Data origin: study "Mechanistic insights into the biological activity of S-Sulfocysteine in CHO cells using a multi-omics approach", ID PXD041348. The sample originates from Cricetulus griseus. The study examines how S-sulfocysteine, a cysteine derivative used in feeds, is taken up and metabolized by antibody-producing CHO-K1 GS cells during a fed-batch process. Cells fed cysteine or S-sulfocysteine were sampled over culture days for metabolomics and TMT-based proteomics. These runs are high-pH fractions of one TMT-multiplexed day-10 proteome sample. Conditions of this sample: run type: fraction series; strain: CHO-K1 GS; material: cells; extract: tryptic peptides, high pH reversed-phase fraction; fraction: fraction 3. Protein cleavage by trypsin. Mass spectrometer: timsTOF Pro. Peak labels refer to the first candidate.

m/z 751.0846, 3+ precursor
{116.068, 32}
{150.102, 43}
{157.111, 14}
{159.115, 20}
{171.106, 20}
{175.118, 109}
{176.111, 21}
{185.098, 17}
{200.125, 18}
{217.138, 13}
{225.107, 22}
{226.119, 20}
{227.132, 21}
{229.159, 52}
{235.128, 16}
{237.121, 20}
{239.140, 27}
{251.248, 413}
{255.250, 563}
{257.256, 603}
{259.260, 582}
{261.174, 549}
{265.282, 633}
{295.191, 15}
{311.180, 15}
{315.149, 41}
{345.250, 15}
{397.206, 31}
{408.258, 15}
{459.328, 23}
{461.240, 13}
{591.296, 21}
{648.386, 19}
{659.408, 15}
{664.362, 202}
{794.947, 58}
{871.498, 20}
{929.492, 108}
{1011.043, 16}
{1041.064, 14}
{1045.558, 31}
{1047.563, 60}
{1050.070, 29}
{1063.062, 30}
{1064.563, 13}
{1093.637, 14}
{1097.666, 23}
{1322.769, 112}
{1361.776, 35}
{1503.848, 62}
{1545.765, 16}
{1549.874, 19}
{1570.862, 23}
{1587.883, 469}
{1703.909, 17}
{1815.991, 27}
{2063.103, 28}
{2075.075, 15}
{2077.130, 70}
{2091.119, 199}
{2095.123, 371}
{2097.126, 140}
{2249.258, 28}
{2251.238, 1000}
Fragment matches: 175.12 is y1, 408.26 is a1, 591.30 is y5, 664.36 is b3, 929.49 is y8, 1322.77 is b6, 1361.78 is y9, 1570.86 is y11-NH3, 1587.88 is y11, 1815.99 is y13, 2077.13 is b13, 2251.24 is prec
Putative peptide: [+304.2071]-MLDPEK[+304.2071]PQLGMIDR, 0.90
Mods: a TMTpro tag on the N-terminus and a TMTpro tag on K6
Intensity explained: 30%
Backbone bonds with an ion: 6 of 13
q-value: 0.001
Neutral mass: 2250.232 Da